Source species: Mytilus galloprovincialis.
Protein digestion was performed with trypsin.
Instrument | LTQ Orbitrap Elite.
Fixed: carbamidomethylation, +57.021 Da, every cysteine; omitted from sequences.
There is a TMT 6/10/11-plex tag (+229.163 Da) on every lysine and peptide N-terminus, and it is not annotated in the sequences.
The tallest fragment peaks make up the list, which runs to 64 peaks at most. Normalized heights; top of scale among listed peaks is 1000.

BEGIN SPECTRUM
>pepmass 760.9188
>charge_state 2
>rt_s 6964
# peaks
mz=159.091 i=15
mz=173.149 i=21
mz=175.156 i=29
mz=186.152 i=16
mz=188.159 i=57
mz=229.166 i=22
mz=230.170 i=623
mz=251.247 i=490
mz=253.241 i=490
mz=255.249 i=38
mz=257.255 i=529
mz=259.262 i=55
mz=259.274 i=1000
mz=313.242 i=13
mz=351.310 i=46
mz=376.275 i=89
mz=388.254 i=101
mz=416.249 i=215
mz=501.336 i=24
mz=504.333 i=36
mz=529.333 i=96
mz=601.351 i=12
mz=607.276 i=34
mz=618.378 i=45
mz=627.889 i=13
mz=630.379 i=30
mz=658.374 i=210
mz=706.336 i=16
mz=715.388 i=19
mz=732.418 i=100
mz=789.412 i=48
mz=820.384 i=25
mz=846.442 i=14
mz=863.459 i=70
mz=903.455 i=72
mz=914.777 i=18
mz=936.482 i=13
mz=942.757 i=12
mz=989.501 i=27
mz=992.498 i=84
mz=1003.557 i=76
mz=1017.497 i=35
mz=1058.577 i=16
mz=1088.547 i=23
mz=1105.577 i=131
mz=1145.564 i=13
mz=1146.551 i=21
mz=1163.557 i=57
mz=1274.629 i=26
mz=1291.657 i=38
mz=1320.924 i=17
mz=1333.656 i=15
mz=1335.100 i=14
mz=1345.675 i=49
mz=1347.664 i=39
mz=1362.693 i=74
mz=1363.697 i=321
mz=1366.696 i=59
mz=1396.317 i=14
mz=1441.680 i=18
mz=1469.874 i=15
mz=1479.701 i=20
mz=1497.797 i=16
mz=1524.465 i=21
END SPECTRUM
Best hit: WIEMNNQK
Confidence: very strong, 99%
Runners-up: none in contention
Theoretical neutral mass: 1519.8223 Da
Bonds covered: 7 of 7
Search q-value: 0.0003
Protein: phenylalanine--tRNA ligase (MGAL_10B027960, A0A8B6EBF2)
Organism: Mytilus galloprovincialis
Order taken from the database: none
Fragment ions: 159.091 W immonium, 230.170 intact tag, 376.275 y1, 388.254 a1, 416.249 b1, 501.336 a2, 504.333 y2, 529.333 b2, 601.351 y3-NH3, 618.378 y3, 630.379 a3, 658.374 b3, 715.388 y4-NH3, 732.418 y4, 789.412 b4, 846.442 y5-NH3, 863.459 y5, 903.455 b5, 989.501 a6, 992.498 y6, 1017.497 b6, 1088.547 y7-NH3, 1105.577 y7, 1145.564 b7